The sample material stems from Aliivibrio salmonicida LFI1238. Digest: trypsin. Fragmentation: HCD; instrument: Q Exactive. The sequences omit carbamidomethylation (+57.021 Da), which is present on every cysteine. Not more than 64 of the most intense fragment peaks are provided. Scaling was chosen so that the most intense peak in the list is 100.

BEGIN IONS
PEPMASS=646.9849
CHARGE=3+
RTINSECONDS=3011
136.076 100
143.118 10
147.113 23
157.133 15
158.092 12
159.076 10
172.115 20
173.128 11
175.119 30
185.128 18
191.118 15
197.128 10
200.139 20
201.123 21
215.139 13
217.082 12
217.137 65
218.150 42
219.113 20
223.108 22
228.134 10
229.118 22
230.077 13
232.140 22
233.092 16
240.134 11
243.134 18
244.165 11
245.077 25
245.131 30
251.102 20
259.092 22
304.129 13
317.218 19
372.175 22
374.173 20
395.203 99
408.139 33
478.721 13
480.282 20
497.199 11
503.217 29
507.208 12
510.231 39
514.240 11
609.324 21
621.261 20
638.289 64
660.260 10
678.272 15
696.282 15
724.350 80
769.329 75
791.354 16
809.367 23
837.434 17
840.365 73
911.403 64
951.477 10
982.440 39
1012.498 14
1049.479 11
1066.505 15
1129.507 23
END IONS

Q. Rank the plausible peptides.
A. MLEEIGSLDNIDEYVAK
How sure: near certain, 99%

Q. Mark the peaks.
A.
Y immonium: 136.076
y1: 147.113
y2-H2O: 200.139
y2-NH3: 201.123
a2: 217.137
y2: 218.150
b2: 245.131
y3: 317.218
int. LEE: 372.175
b3: 374.173
int. DEY: 408.139
y4: 480.282
b4: 503.217
int. DEYV: 507.208
y5: 609.324
y6: 724.350
y7: 837.434
y8: 951.477
y9-NH3: 1049.479
y9: 1066.505
Likely co-fragmented peptide: YSASASEIFAAAMQDYGR, charge 3, m/z 646.63; its peaks: y1 175.119, y2 232.140, b2 251.102, y3 395.203, y4 510.231, y5 638.289, b7 696.282, y6 769.329, b8 809.367, y7 840.365, y8 911.403, y9 982.440, y10 1129.507